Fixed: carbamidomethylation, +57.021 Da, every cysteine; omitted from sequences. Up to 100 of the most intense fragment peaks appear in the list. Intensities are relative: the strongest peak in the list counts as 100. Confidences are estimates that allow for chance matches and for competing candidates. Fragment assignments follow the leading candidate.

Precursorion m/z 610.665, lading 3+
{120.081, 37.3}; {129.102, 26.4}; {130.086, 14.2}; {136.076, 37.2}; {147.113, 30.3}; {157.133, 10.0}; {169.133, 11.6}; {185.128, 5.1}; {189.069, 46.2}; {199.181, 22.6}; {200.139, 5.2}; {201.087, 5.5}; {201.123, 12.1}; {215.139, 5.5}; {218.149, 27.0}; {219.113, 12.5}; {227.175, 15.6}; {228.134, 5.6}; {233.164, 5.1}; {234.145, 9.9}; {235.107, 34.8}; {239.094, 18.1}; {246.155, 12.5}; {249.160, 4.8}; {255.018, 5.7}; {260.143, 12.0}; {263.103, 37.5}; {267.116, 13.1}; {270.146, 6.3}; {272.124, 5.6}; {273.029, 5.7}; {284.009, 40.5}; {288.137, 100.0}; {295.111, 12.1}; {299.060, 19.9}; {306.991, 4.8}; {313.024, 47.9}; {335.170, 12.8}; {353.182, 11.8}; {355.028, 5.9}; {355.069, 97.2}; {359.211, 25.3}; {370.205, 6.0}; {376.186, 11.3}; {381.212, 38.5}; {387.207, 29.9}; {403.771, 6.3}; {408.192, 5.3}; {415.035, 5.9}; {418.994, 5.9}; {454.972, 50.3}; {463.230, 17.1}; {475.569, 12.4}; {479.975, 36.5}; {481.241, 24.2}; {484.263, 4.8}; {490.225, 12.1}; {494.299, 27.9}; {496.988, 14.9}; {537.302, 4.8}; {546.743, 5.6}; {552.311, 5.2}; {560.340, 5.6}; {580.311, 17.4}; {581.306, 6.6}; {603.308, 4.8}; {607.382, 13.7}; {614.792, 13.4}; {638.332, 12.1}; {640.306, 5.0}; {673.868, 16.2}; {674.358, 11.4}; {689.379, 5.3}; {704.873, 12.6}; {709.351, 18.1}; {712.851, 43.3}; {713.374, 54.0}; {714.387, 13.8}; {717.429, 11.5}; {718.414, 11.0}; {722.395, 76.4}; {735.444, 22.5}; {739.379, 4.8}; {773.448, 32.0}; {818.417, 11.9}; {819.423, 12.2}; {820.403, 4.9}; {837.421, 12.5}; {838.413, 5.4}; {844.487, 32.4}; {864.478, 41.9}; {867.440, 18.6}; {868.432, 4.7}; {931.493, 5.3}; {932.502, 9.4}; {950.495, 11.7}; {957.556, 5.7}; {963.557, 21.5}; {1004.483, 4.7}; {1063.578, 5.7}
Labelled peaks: y1-H2O (129.102) | y1-NH3 (130.086) | imm. Y (136.076) | y1 (147.113) | b2 (189.069) | y2-H2O (200.139) | y2-NH3 (201.123) | y2 (218.149) | a3 (260.143) | b3 (288.137) | int. PPGT (353.182) | a4 (359.211) | y3 (381.212) | b4 (387.207) | int. PPGTQ (481.241) | b5 (484.263) | y4 (494.299) | y9-H2O++ (537.302) | int. PPGTQV (580.311) | b6 (581.306) | y5 (607.382) | b7 (638.332) | y12++ (673.868) | y6-NH3 (718.414) | y13++ (722.395) | y6 (735.444) | b8 (739.379) | y7 (864.478) | b9 (867.440) | y8 (963.557)
Proposed peptide: MGVVPPGTQVEQLLYAK (99%)
Mods: none
Elemental formula: C83H136N20O24S
Theoretical neutral mass: 1828.9757 Da
Share of listed intensity explained: 41%
Bonds covered: 15 of 16
Source protein: Sideroflexin-2 (SFXN2, Q96NB2)
Residues: 55-71
Organism: Homo sapiens
Neutral mass: 1828.973 Da
Order not shown by the fragments: M1-G2

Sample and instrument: Organism of origin: Homo sapiens. The sample was digested using trypsin. Frag. method: HCD.